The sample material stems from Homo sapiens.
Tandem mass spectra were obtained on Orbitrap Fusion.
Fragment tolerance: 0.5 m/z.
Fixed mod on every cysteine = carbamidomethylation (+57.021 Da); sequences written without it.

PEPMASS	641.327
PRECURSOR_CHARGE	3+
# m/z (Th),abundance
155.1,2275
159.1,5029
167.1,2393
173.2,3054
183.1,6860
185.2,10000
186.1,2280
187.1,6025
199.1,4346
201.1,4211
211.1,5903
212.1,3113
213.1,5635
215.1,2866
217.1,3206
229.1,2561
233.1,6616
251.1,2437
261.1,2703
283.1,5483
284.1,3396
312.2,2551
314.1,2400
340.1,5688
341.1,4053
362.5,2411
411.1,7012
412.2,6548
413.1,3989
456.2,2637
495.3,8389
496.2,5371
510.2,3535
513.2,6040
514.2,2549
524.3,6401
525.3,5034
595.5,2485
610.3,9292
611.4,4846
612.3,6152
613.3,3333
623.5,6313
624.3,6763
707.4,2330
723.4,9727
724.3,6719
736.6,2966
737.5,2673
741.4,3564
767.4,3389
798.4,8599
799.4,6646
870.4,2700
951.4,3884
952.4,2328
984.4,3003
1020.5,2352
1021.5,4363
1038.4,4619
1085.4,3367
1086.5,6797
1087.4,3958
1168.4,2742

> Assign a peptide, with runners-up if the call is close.
GK(+8)EDFLSVSDIIDYFR(+10) - 99%

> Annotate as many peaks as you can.
y1 185.2, y3 495.3, y4 610.3, y5 723.4, y5 2+ 362.5, y7 951.4, y8 1038.4, b10 1086.5, y1-H2O 167.1, y8-H2O 1020.5, b7-H2O 767.4, y4 13C 611.4, y7 13C 952.4, b10 13C 1087.4

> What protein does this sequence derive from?
Lymphocyte cytosolic protein 2 (LCP2, Q13094), residues 491 to 506.

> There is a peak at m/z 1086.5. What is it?
For m/z 1086.5, the assignment is b10: the first 10 residues (GKEDFLSVSD), charge 1+.